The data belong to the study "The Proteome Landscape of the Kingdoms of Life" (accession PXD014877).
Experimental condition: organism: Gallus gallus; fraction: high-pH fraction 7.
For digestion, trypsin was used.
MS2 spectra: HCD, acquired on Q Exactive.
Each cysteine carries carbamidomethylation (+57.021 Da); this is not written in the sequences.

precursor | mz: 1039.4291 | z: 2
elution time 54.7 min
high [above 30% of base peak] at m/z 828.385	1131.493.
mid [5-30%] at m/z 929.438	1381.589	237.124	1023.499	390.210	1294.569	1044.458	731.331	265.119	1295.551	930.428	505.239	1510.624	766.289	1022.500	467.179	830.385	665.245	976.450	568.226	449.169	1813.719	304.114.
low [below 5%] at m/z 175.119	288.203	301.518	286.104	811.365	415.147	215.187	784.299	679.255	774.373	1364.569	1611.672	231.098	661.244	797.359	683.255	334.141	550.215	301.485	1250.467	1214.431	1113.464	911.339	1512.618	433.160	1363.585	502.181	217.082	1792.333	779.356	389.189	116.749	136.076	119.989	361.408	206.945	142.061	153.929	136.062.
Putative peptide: TYSDTESYSDTPPEDSQR, very high
Modified residues: none
Molecular formula: C85H124N22O39
Precursor mass error: +1.9 ppm
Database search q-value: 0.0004
Protein: PH domain-containing protein (RCJMB04_8a5, Q5ZL31)
Peak assignments: 175.119 is y1 | 390.210 is y3 | 505.239 is y4 | 731.331 is y6 | 828.385 is y7 | 929.438 is y8 | 1044.458 is y9 | 1131.493 is y10 | 1294.569 is y11 | 1381.589 is y12 | 1510.624 is y13 | 1611.672 is y14 | 1813.719 is y16 | 265.119 is b2 | 467.179 is b4 | 568.226 is b5 | 784.299 is b7 | 1250.467 is b11 | 811.365 is y7-NH3 | 1113.464 is y10-H2O | 1363.585 is y12-H2O | 1364.569 is y12-NH3 | 334.141 is b3-H2O | 449.169 is b4-H2O | 550.215 is b5-H2O | 679.255 is b6-H2O | 766.289 is b7-H2O | 237.124 is a2 | 217.082 is internal-DT | 231.098 is internal-TE | 286.104 is internal-SDT-H2O | 304.114 is internal-SDT | 136.076 is imm Y